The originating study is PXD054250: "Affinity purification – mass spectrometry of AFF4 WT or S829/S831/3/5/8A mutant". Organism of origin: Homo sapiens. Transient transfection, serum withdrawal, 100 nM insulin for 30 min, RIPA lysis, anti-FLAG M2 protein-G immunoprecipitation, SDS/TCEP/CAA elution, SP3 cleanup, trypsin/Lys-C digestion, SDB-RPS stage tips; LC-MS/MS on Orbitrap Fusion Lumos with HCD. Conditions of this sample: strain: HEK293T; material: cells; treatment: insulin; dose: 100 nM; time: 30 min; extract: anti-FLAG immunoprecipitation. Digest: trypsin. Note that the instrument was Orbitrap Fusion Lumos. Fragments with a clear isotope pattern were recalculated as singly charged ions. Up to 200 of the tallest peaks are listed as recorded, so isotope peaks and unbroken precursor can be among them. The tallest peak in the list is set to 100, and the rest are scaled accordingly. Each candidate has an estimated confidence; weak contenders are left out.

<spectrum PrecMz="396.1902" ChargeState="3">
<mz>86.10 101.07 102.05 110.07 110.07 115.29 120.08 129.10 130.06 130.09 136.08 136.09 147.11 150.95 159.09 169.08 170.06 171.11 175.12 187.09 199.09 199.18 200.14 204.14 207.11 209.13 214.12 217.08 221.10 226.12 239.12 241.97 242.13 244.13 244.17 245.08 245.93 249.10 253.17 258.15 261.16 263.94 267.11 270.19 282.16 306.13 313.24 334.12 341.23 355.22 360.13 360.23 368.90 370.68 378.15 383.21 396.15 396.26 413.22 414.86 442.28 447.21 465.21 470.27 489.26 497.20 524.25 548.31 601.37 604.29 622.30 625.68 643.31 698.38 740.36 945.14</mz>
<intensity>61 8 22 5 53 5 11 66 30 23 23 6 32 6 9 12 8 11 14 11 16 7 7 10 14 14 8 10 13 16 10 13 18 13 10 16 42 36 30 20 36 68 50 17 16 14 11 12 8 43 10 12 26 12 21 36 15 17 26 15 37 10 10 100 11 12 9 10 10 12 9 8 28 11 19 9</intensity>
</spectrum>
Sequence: M[+15.9949]WIPTEHEK, fairly confident
Protein's organism: Homo sapiens
Neutral mass: 1185.549 Da
Order taken from the database: M1-W2, T5-E6, H7-E8
Interpreted peaks: y1+ = 147.11, y3+ = 413.22, y3++ = 207.11, y5+ = 643.31, y6+ = 740.36, y6++ = 370.68, b2+ = 334.12, b3+ = 447.21, y1-H2O+ = 129.10, y1-NH3+ = 130.09, y2-H2O+ = 258.15, y4-H2O+ = 524.25, b3-CH4SO+ = 383.21, a2+ = 306.13, internal PTEH = 465.21, internal TEHE = 497.20, imm(L/I) = 86.10, imm(E) = 102.05, imm(H) = 110.07, imm(W) = 159.09